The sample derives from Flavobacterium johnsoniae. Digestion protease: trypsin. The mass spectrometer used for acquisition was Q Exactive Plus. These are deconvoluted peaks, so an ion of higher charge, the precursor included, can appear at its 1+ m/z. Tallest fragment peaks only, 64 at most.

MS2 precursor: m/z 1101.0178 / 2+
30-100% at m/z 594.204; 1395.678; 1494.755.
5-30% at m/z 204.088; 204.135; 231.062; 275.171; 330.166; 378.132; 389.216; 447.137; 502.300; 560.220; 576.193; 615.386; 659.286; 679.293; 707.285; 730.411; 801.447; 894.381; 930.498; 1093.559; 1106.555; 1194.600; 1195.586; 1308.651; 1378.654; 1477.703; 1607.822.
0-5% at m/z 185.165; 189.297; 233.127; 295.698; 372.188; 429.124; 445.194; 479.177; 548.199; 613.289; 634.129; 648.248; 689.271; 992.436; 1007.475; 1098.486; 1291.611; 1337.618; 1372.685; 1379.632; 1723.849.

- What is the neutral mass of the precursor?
  Neutral mass = 2 × (m/z − 1.00728) = 2200.021 Da.

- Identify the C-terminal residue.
  It is lysine (K).

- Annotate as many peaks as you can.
  * 204.135 = y2 +GK
* 275.171 = y3 +A
* 389.216 = y4 +N
* 502.300 = y5 +I
* 615.386 = y6 +L
* 730.411 = y7 +D
* 801.447 = y8 +A
* 930.498 = y9 +E
* 1093.559 = y10 +Y
* 1194.600 = y11 +T
* 1308.651 = y12 +N
* 1395.678 = y13 +S
* 1494.755 = y14 +V
* 1607.822 = y15 +I
* 378.132 = b3 +FN(+0.98)D
* 479.177 = b4 +T
* 594.204 = b5 +D
* 707.285 = b6 +I
* 372.188 = y4-NH3
* 1291.611 = y12-NH3
* 1378.654 = y13-NH3
* 1477.703 = y14-NH3
* 576.193 = b5-H2O
* 689.271 = b6-H2O
* 679.293 = a6
* 231.062 = int(N(+0.98)D)
* 330.166 = int(TDI)
* 445.194 = int(DTDI)
* 447.137 = int(N(+0.98)DTD)

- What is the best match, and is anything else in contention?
  FN(+0.98)DTDIVSNTYEADLINAGK
Probability correct: 0.95

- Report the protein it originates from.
  PKD domain containing protein (Fjoh_1123, A5FKW5), residues 897 to 916.

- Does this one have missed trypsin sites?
  No missed cleavages.

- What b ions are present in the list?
  b3, b4, b5 and b6.